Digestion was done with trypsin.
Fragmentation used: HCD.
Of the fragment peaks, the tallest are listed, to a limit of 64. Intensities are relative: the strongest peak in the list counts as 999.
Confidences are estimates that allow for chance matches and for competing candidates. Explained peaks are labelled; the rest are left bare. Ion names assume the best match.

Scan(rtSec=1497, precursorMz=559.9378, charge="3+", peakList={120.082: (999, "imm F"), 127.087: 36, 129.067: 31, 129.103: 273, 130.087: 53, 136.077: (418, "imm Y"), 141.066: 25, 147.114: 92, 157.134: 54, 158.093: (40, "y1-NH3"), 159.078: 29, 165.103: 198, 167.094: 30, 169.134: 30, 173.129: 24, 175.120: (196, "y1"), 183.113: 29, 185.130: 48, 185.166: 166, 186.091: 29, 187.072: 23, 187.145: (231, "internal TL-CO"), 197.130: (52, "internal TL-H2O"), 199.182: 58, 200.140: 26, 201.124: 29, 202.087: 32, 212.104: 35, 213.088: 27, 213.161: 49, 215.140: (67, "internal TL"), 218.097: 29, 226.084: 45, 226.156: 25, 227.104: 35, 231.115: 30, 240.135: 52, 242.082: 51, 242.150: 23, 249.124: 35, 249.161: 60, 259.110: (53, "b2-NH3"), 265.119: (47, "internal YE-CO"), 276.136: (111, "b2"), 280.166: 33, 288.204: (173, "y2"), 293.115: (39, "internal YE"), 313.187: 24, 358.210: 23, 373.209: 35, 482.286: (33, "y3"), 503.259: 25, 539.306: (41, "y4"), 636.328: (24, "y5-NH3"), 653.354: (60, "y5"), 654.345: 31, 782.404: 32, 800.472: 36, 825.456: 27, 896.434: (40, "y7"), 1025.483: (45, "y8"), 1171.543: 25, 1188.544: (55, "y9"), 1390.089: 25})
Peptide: FQTLYENENGH[Carbamidomethyl]IR
Match probability: 90%
Next best: nothing close
Formula: C73H108N22O24
Calculated monoisotopic mass: 1676.7907 Da
Mass error: +0.5 ppm
Matched intensity: 56%
Cleavages seen: 9 of 12
Measured neutral mass: 1676.792 Da